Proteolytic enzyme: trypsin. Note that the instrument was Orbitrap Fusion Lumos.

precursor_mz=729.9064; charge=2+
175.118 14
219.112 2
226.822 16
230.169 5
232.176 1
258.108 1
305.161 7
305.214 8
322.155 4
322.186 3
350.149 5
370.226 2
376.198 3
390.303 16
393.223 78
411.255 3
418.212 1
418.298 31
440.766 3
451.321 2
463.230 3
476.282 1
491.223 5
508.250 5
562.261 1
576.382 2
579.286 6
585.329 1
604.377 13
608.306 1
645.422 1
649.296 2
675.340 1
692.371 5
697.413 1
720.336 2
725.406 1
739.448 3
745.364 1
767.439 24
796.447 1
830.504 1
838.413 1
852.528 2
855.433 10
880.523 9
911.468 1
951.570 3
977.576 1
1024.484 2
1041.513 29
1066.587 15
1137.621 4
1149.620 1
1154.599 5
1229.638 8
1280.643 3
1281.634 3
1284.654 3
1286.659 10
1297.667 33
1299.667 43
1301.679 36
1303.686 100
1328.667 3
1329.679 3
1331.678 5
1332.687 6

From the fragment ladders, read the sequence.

Precursor record: m/z 729.9064 | charge 2+ | neutral mass 1457.798 Da.

The y series goes from the C-terminus, and its starting value is water plus a proton (19.018):
y1 175.118: +156.100 = R
y2 322.186: +147.068 = F
y3 393.223: +71.037 = A
y4 508.250: +115.027 = D
y5 579.286: +71.036 = A
y6 692.371: +113.085 = L/I
y7 855.433: +163.062 = Y
y8 1041.513: +186.080 = W
Whole peptide (MH+) minus the last y ion: 417.29 = L/I with the terminal +304.21

The b ions, taken from the N-terminus, build up from a proton (1.007):
b1 418.298: +417.291 = L/I with the terminal +304.21
b2 604.377: +186.079 = W
b3 767.439: +163.062 = Y
b4 880.523: +113.084 = L/I
b(n) 1066.587: +186.064 = a gap that may be W, or A + D, or E + G (this step gives no order)
b(n) 1137.621: +71.034 = A
Delta mass, final b ion to full peptide (MH+ minus water): 303.17 = a gap that may be F + R (this step gives no order)

[TMTpro]-IWYIADAFR is the matched peptide, and its calculated mass is 1457.799 Da. Telling L from I takes more than these masses.

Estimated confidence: confident, 99%
Interpreted peaks: 175.118 is y1+ | 322.186 is y2+ | 393.223 is y3+ | 508.250 is y4+ | 579.286 is y5+ | 692.371 is y6+ | 855.433 is y7+ | 1041.513 is y8+ | 418.298 is b1+ | 604.377 is b2+ | 767.439 is b3+ | 880.523 is b4+ | 1066.587 is b6+ | 1137.621 is b7+ | 305.161 is y2-NH3+ | 376.198 is y3-NH3+ | 491.223 is y4-NH3+ | 562.261 is y5-NH3+ | 675.340 is y6-NH3+ | 838.413 is y7-NH3+ | 1024.484 is y8-NH3+ | 390.303 is a1+ | 576.382 is a2+ | 739.448 is a3+ | 852.528 is a4+ | 219.112 is AF internal | 258.108 is ADA internal | 322.155 is WY-CO internal | 350.149 is WY internal | 463.230 is WYI internal | 305.214 is intact tag